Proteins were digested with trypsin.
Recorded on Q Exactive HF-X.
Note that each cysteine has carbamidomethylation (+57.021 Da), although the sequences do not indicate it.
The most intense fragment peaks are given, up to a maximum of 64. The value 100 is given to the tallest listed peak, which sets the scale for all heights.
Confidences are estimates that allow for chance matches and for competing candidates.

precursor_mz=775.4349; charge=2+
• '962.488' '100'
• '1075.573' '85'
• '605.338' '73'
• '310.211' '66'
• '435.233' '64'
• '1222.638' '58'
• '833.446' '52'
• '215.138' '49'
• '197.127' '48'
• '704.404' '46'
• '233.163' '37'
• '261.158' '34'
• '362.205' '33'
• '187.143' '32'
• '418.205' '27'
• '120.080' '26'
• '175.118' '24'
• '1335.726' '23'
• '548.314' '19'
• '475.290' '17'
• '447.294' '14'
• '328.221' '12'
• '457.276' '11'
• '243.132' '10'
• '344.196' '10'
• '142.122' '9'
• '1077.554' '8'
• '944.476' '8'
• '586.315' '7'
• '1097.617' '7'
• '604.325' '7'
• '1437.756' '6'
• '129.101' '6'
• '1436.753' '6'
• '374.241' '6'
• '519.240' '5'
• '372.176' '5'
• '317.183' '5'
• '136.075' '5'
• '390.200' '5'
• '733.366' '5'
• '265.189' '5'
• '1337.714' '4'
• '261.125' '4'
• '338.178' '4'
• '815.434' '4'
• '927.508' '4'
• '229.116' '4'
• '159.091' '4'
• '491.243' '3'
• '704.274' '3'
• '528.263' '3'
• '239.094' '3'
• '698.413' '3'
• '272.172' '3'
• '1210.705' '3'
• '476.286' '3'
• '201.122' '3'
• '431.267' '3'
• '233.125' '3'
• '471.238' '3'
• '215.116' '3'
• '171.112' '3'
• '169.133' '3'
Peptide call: ITLFLEEVGLPYR, 99%
PTMs: none; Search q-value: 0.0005; Residues whose order the peaks leave open: I1-T2
Annotated peaks:
962.488: y8
1075.573: y9
605.338: y5
310.211: b3-18
435.233: y3
1222.638: y10
833.446: y7
215.138: b2
197.127: b2-18
704.404: y6
233.163: internal LF-28
261.158: internal LF
362.205: internal TLF
187.143: a2
418.205: y3-17
120.080: imm(F)
175.118: y1
1335.726: y11
548.314: y4
475.290: b4
447.294: a4
328.221: b3
457.276: b4-18
243.132: internal LE
344.196: y6-17(2+)
944.476: y8-18
1097.617: b10-18
374.241: internal LFL
519.240: internal FLEE
372.176: internal LEE
136.075: imm(Y)
390.200: internal FLE
338.178: y2
815.434: y7-18
927.508: b8-18
229.116: internal EV
201.122: internal EV-28
171.112: internal GL